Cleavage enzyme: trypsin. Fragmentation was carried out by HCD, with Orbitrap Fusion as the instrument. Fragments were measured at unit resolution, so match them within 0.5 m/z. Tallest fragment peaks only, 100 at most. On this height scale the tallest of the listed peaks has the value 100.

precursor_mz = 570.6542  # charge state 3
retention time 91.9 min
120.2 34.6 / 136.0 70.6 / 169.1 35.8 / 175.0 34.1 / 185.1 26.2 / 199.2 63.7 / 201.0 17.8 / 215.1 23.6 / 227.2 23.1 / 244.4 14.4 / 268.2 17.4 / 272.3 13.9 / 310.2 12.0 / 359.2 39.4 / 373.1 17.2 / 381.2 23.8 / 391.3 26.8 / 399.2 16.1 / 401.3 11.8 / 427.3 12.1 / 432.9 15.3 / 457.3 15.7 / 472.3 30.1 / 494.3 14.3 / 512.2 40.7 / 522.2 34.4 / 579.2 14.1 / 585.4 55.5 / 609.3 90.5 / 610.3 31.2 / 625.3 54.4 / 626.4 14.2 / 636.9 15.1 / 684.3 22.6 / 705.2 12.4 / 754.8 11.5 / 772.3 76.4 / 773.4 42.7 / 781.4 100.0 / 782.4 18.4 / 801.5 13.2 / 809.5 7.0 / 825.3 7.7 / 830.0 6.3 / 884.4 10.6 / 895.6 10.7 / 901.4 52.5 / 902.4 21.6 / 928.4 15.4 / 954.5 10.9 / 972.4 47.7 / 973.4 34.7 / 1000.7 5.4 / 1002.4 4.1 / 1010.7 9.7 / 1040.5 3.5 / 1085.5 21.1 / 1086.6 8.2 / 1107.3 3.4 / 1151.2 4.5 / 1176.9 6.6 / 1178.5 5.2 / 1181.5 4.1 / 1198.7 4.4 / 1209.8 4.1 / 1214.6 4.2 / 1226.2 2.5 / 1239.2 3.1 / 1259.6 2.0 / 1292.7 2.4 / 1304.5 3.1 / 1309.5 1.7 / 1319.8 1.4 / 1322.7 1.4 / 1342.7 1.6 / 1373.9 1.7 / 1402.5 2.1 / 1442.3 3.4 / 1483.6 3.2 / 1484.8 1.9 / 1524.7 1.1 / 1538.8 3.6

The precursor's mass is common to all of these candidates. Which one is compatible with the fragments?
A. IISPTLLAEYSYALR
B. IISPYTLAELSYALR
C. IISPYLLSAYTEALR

IISPTLLAEYSYALR, labeled A. Series b and y, matched ions: 14 for A, 6 for B and 6 for C.

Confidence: very strong
Peak identities: {"immonium Y": 136.0, "y1": 175.0, "a2": 199.2, "b2": 227.2, "y3": 359.2, "b5-H2O": 494.3, "b5": 512.2, "y4": 522.2, "y5": 609.3, "y5 iso1": 610.3, "b6": 625.3, "b6 iso1": 626.4, "y6": 772.3, "y6 iso1": 773.4, "b8": 809.5, "y7": 901.4, "y7 iso1": 902.4, "y8": 972.4, "y8 iso1": 973.4, "y9": 1085.5, "y9 iso1": 1086.6, "y10-NH3": 1181.5, "y10": 1198.7, "y13": 1483.6, "y13 iso1": 1484.8}